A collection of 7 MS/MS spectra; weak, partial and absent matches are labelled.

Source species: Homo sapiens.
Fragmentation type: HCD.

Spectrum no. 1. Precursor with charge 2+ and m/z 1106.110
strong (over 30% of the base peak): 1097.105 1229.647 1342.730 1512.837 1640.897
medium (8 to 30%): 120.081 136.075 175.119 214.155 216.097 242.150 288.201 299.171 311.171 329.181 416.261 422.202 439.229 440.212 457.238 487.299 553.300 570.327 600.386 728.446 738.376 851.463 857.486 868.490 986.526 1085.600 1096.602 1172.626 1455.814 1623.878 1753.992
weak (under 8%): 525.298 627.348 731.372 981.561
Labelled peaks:
175.119 → y1+ +R
288.201 → y2+ +L
416.261 → y3+ +Q
487.299 → y4+ +A
600.386 → y5+ +L
728.446 → y6+ +Q
857.486 → y7+ +E
986.526 → y8+ +E
1085.600 → y9+ +V
1172.626 → y10+ +S
1229.647 → y11+ +G
1342.730 → y12+ +I
1455.814 → y13+ +L
1512.837 → y14+ +G
1640.897 → y15+ +Q
1753.992 → y16+ +I
242.150 → b2+ +QL
329.181 → b3+ +S
457.238 → b4+ +Q
570.327 → b5+ +I
868.490 → b8+ +QGL
981.561 → b9+ +I
1623.878 → y15-NH3+
311.171 → b3-H2O+
439.229 → b4-H2O+
440.212 → b4-NH3+
553.300 → b5-NH3+
738.376 → b7-NH3+
851.463 → b8-NH3+
214.155 → a2+
1096.602 → p-H2O++
1097.105 → p-NH3++
216.097 → int(SQ)
299.171 → int(IQG)
Peptide call: QLSQIQGLIGSVEEQLAQLR via the M+1 peak
Probability correct: 90%
Molecular formula: C95H164N28O32
Monoisotopic mass: 2209.2066 Da
Matched intensity: 92%
Precursor neutral mass: 2210.205 Da (M+1 peak)

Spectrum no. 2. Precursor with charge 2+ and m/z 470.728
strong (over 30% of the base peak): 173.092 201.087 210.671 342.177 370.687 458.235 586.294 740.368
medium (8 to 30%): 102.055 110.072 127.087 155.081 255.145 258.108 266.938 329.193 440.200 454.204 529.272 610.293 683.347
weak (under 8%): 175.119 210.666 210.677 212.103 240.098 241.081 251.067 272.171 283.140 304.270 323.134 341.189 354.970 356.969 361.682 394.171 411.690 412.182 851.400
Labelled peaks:
175.119 → y1+ +R
272.171 → y2+ +P
329.193 → y3+ +G
458.235 → y4+ +E
529.272 → y5+ +A
586.294 → y6+ +G
683.347 → y7+ +P
342.177 → y7++
740.368 → y8+ +G
370.687 → y8++
201.087 → b2+ +(ac)-SA
258.108 → b3+ +G
412.182 → b5+ +PG
255.145 → y2-NH3+
361.682 → y8-H2O++
240.098 → b3-H2O+
394.171 → b5-H2O+
102.055 → a1+
173.092 → a2+
127.087 → int(GP-CO)
155.081 → int(GP)
212.103 → int(GPG)
283.140 → int(AGPG)
Peptide call: (ac)-SAGPGAEGPR
Probability correct: 99%
Molecular formula: C38H61N13O15
Monoisotopic mass: 939.4410 Da
Matched intensity: 76%
Precursor neutral mass: 939.441 Da

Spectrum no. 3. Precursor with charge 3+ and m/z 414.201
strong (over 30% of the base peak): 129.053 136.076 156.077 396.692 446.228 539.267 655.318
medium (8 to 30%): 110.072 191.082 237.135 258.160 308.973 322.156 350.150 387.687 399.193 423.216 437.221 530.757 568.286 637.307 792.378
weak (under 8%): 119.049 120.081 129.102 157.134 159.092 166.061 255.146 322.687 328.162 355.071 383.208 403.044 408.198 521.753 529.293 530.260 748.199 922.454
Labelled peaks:
156.077 → y1+ +H
255.146 → y2+ +V
383.208 → y3+ +Q
568.286 → y5+ +GQ
655.318 → y6+ +S
328.162 → y6++
792.378 → y7+ +H
396.692 → y7++
446.228 → y8++ +V
539.267 → y9++ +W
350.150 → b2+ +YW
237.135 → y2-H2O+
637.307 → y6-H2O+
387.687 → y7-H2O++
437.221 → y8-H2O++
530.260 → y9-H2O++
530.757 → y9-NH3++
322.156 → a2+
408.198 → p-H2O+++
423.216 → int(WVH)
110.072 → Imm-H
136.076 → Imm-Y
159.092 → Imm-W
Peptide call: YWVHSGQQVH
Probability correct: 99%
Molecular formula: C57H77N17O15
Monoisotopic mass: 1239.5785 Da
Matched intensity: 73%
Precursor neutral mass: 1239.581 Da

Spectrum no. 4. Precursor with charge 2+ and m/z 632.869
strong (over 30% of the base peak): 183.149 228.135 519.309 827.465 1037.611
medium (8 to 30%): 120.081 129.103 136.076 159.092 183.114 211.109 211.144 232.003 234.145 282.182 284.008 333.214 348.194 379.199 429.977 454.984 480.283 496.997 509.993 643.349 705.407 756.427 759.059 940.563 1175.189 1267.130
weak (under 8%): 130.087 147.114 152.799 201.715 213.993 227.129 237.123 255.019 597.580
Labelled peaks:
147.114 → y1+ +K
234.145 → y2+ +S
333.214 → y3+ +V
480.283 → y4+ +F
643.349 → y5+ +Y
756.427 → y6+ +L
827.465 → y7+ +A
940.563 → y8+ +I
1037.611 → y9+ +P
519.309 → y9++
228.135 → b2+ +IN
129.103 → y1-H2O+
130.087 → y1-NH3+
211.109 → b2-NH3+
183.149 → int(PI-CO)
211.144 → int(PI)
282.182 → int(PIA)
348.194 → int(ALY)
120.081 → Imm-F
136.076 → Imm-Y
Peptide call: INPIALYFVSK
Probability correct: 99%
Molecular formula: C62H97N13O15
Monoisotopic mass: 1263.7227 Da
Matched intensity: 74%
Precursor neutral mass: 1263.723 Da

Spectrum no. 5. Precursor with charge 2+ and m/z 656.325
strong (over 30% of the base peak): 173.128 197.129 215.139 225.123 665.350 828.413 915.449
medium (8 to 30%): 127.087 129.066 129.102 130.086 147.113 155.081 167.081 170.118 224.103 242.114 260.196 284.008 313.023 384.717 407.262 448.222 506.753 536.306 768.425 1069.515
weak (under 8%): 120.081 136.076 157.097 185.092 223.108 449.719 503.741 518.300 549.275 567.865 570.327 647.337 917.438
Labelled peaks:
147.113 → y1+ +K
260.196 → y2+ +L
407.262 → y3+ +F
536.306 → y4+ +E
665.350 → y5+ +E
828.413 → y6+ +Y
915.449 → y7+ +S
506.753 → y8++ +P
1069.515 → y9+ +G
129.102 → y1-H2O+
130.086 → y1-NH3+
518.300 → y4-H2O+
647.337 → y5-H2O+
225.123 → b2-H2O+
215.139 → a2+
127.087 → int(GP-CO)
155.081 → int(GP)
157.097 → int(PS-CO)
167.081 → int(PS-H2O)
185.092 → int(PS)
224.103 → int(GPS-H2O)
242.114 → int(GPS)
120.081 → Imm-F
136.076 → Imm-Y
Peptide call: EIGPSYEEFLK
Probability correct: 99%
Molecular formula: C61H90N12O20
Monoisotopic mass: 1310.6394 Da
Matched intensity: 69%
Precursor neutral mass: 1310.635 Da

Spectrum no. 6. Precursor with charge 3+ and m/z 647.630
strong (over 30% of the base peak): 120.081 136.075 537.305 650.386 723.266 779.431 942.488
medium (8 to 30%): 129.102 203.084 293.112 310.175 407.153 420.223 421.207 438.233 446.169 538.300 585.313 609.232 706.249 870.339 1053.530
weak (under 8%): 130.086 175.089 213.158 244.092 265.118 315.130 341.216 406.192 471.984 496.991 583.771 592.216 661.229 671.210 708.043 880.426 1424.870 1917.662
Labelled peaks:
310.175 → y2+ +YK
438.233 → y3+ +Q
537.305 → y4+ +V
650.386 → y5+ +L
779.431 → y6+ +E
942.488 → y7+ +Y
203.084 → b2+ +MA
446.169 → b4+ +NE
609.232 → b5+ +Y
723.266 → b6+ +N
870.339 → b7+ +F
129.102 → y1-H2O+
130.086 → y1-NH3+
420.223 → y3-H2O+
421.207 → y3-NH3+
1053.530 → y8-NH3+
706.249 → b6-NH3+
175.089 → a2+
213.158 → int(LV)
244.092 → int(NE)
265.118 → int(EY-CO)
293.112 → int(EY)
315.130 → int(ANE)
341.216 → int(LVQ)
407.153 → int(NEY)
120.081 → Imm-F
136.075 → Imm-Y
Peptide call: MANEYNFQYELVQYK via the M+1 peak
Probability correct: 55%
Lower-ranked matches: MANEYNFQ(deam)YELVQYK - 35%
A deamidated peptide is hard to tell from a heavier isotope of the unmodified one.
Precursor neutral mass: 1939.868 Da (M+1 peak)

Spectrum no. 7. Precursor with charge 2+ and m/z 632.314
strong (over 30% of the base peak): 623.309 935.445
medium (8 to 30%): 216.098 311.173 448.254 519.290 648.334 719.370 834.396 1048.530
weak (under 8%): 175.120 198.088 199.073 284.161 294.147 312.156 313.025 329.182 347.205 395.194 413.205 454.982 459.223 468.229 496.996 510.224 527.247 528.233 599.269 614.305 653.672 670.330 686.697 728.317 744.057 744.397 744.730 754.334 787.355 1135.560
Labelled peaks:
175.120 → y1+ +R
347.205 → y3+ +TA
448.254 → y4+ +T
519.290 → y5+ +A
648.334 → y6+ +E
719.370 → y7+ +A
834.396 → y8+ +D
935.445 → y9+ +T
468.229 → y9++
1048.530 → y10+ +I
1135.560 → y11+ +S
216.098 → b2+ +QS
329.182 → b3+ +I
459.223 → y9-H2O++
198.088 → b2-H2O+
199.073 → b2-NH3+
311.173 → b3-H2O+
312.156 → b3-NH3+
413.205 → b4-NH3+
527.247 → b5-H2O+
528.233 → b5-NH3+
599.269 → b6-NH3+
728.317 → b7-NH3+
623.309 → p-H2O++
Peptide call: QSITDAEATTAR
Probability correct: 99%
Molecular formula: C50H86N16O22
Monoisotopic mass: 1262.6103 Da
Matched intensity: 84%
Precursor neutral mass: 1262.613 Da